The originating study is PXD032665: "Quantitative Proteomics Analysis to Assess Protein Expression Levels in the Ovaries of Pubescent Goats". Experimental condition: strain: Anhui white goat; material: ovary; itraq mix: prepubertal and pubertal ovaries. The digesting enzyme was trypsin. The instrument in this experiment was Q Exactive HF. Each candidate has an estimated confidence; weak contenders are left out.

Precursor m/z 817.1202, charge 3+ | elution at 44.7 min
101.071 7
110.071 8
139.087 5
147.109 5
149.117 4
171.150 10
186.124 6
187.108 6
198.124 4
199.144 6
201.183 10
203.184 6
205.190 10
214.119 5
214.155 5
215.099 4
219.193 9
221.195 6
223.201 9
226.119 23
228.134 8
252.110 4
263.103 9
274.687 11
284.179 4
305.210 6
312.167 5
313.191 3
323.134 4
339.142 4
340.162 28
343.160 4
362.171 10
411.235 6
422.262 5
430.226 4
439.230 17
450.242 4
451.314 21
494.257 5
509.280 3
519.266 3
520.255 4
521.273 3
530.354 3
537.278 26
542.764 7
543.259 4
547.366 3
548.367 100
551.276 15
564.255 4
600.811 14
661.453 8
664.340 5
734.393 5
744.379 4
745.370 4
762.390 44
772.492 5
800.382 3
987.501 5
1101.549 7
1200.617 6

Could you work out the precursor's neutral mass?
2448.339 Da; that is (m/z − 1.00728) times 3.

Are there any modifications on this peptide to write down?
Yes, this peptide carries an iTRAQ 8-plex tag on K19.

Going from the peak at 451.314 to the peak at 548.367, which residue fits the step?
It works out to 97.053, which fits proline (P) (residue mass 97.053).

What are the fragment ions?
ion	m/z
y1 +K[iTRAQ8plex]	451.314
y2 +P	548.367
y2 2+	274.687
y3 +I	661.453
b2 +VV	199.144
b3 +N	313.191
b4 +H	450.242
b5 +S	537.278
b7 +PQ	762.390
b8 2+ +P	430.226
b9 +Q	987.501
b9 2+	494.257
b10 +N	1101.549
b10 2+	551.276
b11 +V	1200.617
b11 2+	600.811
y4-NH3	772.492
b5-H2O	519.266
b5-NH3	520.255
b7-H2O	744.379
b7-NH3	745.370
b10-NH3 2+	542.764
a2	171.150
a5	509.280
a7	734.393
VN-CO internal	186.124
PQ-CO internal	198.124
VN internal	214.119
PQ internal	226.119
VQ internal	228.134
NH internal	252.110
FD internal	263.103
NHS internal	339.142
PQN internal	340.162
DVQ internal	343.160
VFD internal	362.171
PQNV internal	439.230
PQPQNV internal	664.340
imm(Q)	101.071
imm(H)	110.071

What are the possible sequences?
VVNHSPQPQNVVFDVQIPK[iTRAQ8plex] 0.99

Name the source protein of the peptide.
Inter-alpha-trypsin inhibitor heavy chain 2 (ITIH2, A0A452FV98), residues 151 to 169 (shared; other genes: 2).

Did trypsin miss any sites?
No.

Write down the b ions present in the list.
b2, b3, b4, b5, b7, b8, b9, b10 and b11.

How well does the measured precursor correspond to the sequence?
We calculate m/z 817.1217, so the error is -1.8 ppm.